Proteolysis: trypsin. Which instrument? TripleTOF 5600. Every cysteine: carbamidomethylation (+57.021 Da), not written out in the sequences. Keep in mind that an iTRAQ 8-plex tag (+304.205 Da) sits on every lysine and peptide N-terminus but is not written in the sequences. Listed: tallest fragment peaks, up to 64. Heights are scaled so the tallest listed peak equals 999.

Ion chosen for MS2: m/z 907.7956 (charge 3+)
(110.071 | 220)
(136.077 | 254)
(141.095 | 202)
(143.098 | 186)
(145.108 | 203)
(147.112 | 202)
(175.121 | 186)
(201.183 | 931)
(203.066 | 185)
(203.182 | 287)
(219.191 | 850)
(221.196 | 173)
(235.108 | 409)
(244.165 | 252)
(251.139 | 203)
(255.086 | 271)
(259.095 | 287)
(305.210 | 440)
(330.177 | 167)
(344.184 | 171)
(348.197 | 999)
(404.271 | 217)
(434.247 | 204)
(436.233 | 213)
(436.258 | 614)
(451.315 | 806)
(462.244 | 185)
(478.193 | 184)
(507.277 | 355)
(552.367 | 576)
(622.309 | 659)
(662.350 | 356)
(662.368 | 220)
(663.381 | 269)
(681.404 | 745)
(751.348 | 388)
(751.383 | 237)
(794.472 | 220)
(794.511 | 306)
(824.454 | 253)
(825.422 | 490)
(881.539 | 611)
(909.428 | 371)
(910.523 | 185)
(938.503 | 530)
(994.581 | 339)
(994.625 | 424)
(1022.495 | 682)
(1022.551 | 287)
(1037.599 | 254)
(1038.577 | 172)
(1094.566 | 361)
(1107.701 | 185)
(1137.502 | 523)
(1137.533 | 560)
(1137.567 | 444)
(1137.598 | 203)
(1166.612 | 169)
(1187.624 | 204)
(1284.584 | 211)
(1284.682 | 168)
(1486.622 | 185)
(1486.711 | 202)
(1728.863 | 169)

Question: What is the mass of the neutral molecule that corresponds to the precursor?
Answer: 2720.365 Da, found by subtracting 1.00728 from the m/z and multiplying the difference by 3.

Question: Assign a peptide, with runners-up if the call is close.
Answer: MAN[+0.9840]ETGLDFSDQILSLETK
Probability: 0.99

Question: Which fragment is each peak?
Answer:
451.32 y1
681.40 y3
1022.50 b7
622.31 b3
436.26 b1
881.54 y5
552.37 y2
1137.53 b8
305.21 whole tag
994.63 y6
751.35 b4
909.43 b6
507.28 b2
794.51 y4
663.38 y3-H2O
1284.58 b9
1486.71 b11
1107.70 y7
478.19 internal FSDQ
344.18 internal LET